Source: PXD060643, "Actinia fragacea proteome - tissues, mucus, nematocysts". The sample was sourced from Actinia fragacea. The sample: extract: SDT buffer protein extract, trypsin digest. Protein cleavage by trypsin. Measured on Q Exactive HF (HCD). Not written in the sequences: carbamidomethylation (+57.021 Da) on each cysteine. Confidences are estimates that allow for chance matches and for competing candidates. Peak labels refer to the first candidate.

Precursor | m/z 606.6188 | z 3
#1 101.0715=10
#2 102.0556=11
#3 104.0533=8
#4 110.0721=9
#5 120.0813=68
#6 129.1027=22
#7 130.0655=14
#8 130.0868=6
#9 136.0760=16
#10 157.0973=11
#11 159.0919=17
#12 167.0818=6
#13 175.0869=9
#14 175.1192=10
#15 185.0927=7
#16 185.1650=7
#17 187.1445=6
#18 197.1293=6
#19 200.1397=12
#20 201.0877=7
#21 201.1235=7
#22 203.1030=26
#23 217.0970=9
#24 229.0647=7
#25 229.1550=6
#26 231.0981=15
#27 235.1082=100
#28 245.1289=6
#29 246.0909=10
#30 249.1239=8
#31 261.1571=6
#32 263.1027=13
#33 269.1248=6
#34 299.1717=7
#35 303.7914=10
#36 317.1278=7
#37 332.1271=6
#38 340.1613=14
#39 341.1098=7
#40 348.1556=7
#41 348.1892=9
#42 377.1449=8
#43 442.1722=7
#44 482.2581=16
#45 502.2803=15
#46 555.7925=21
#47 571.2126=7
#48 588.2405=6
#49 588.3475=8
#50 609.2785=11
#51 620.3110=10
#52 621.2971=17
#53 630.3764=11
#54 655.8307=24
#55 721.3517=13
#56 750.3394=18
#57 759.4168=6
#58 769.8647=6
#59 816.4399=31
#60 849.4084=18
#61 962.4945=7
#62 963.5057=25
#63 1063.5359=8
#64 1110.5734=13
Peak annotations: 175.12 -> y1; 502.28 -> y4; 630.38 -> y5; 759.42 -> y6; 816.44 -> y7; 963.51 -> y8; 482.26 -> y8²⁺; 1110.57 -> y9; 555.79 -> y9²⁺; 620.31 -> y10²⁺; 655.83 -> y11²⁺; 721.35 -> y12²⁺; 263.10 -> b2; 377.14 -> b3; 769.86 -> y13-NH3²⁺; 235.11 -> a2; 197.13 -> int PV; 201.09 -> int AE; 246.09 -> int NM; 317.13 -> int NMA; 332.13 -> int MAE; 348.16 -> int AEF; 102.06 -> imm(E); 104.05 -> imm(M); 120.08 -> imm(F)
Proposed peptides:
  DFNMAEFFGEKPVMR, probability 99%
Modifications: none
Elemental formula: C82H120N20O23S2
Matched intensity: 53%
Cleavages seen: 11 of 14
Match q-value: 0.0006
Neutral mass: 1816.835 Da
Order taken from the database: D1-F2, P12-M14